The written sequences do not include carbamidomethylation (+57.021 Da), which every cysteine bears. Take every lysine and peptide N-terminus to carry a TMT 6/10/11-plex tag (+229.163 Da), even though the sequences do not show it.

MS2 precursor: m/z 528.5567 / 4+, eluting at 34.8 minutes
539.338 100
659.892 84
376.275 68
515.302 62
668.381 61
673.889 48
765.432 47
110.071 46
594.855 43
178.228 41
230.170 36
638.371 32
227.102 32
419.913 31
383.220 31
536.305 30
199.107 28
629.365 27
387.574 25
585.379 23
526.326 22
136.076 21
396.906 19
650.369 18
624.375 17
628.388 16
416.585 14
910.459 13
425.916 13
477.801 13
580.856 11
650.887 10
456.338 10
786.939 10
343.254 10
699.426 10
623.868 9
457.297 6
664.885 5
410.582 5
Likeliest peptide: GIDLAVRPHSAPEYK
Conf.: near certain
Not ruled out: none
PTMs: only the fixed ones
Elemental formula: C90[13C]8H157N23[15N]2O26
Calculated mass: 2110.1941 Da
Precursor error: +1.7 ppm
Share of listed intensity explained: 70%
Bond coverage: 11 of 14
Residues the ladder does not order: G1-D3, V6-R7
Identified fragments:
376.275: y1
539.338: y2
668.381: y3
765.432: y4
383.220: y4^2
515.302: b3
628.388: b4
699.426: b5
477.801: b7^2
526.326: b8^2
594.855: b9^2
396.906: b9^3
638.371: b10^2
425.916: b10^3
673.889: b11^2
786.939: b13^2
650.369: y3-H2O
629.365: b10-H2O^2
664.885: b11-H2O^2
199.107: int(PE-CO)
227.102: int(PE)
110.071: imm(H)
136.076: imm(Y)
230.170: tag ion

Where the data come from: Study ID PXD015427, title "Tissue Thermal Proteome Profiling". Sample species: Rattus norvegicus. Proteolysis: trypsin. The mass spectrometer used was Q Exactive, with HCD as the fragmentation method.